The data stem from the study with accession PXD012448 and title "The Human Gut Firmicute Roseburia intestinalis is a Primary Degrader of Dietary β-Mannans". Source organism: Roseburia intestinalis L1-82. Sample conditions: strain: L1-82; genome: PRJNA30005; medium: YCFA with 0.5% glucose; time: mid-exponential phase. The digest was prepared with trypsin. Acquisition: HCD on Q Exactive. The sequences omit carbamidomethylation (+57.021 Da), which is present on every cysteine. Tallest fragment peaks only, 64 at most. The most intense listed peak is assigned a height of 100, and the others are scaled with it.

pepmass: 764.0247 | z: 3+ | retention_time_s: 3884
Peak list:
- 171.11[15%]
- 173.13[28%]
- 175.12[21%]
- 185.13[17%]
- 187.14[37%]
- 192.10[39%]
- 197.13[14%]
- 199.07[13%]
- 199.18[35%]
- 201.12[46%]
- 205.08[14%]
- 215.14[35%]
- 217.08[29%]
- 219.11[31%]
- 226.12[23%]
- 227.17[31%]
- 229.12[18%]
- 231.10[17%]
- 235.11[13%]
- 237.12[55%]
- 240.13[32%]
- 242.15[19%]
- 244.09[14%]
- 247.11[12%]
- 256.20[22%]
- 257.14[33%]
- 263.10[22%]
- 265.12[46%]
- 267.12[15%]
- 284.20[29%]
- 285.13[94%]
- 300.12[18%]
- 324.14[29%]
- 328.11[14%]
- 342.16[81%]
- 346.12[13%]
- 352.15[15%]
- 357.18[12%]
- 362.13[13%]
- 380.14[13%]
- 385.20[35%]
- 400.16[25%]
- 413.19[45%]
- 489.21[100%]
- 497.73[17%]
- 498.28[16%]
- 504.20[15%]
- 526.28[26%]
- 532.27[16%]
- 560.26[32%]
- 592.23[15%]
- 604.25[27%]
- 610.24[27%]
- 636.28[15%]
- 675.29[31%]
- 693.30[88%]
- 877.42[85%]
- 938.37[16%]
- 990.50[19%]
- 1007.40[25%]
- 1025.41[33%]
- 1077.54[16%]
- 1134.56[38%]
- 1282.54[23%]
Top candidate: YTDTESTGTSLGSLLAGFHFDA (very high)
Modified residues: none; Chemical formula: C101H148N24O37; Calculated mass: 2289.0437 Da; Error: +3.7 ppm; Share of listed intensity explained: 47%; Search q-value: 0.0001; Organism: Roseburia intestinalis; Stretches of unproven order: Y1-T2, T4-E5, S6-L11, L15-A16, D21-A22
Fragment matches: y2+ at 205.08, a2+ at 237.12, int LAG at 242.15, b2-H2O+ at 247.11, b2+ at 265.12, int DTE-H2O at 328.11, int GFH at 342.16, int DTE at 346.12, y3+ at 352.15, b3-H2O+ at 362.13, b3+ at 380.14, int HFD at 400.16, int AGFH at 413.19, y4+ at 489.21, b5-H2O+ at 592.23, b5+ at 610.24, y5+ at 636.28, y6-H2O+ at 675.29, y6+ at 693.30, y8+ at 877.42, b9-H2O+ at 938.37, y9+ at 990.50, b10-H2O+ at 1025.41, y10+ at 1077.54, y11+ at 1134.56, b13-H2O+ at 1282.54